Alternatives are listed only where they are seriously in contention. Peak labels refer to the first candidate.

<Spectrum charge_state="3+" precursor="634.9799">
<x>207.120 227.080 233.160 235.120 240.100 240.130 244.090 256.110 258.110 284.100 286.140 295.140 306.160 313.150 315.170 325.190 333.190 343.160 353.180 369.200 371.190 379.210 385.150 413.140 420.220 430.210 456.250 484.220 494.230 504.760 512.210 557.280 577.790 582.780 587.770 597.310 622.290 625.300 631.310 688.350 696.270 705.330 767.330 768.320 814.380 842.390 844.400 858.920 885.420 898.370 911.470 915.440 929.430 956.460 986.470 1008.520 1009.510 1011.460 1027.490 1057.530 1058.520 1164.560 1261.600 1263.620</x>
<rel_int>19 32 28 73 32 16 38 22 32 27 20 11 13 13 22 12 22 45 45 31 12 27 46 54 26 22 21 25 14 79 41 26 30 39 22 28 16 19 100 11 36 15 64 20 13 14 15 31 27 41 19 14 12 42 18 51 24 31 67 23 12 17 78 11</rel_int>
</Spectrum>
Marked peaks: 333.190 y(2), 420.220 y(3), 557.280 y(4), 814.380 y(6), 885.420 y(7), 956.460 y(8), 1027.490 y(9), 1164.560 y(10), 582.780 y(10)++, 1261.600 y(11), 631.310 y(11)++, 858.920 y(16)++, 622.290 y(11)-H2O++, 244.090 int(GGE), 286.140 int(GEV), 343.160 int(GGEV)
Putative peptide: WGGEVIPHAAAQEHSWK
P(correct): 0.99
Lower-ranked matches: none in contention
PTMs: none | Chemical formula: C87H123N25O24 | Error: +0.3 ppm | Matched intensity: 32% | Cleavages seen: 10 of 16 | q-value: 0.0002 | Order taken from the database: G2-I6, Q12-E13, W16-K17

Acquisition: Sample organism: Rattus norvegicus. The protease used was trypsin. MS used: Q Exactive HF-X.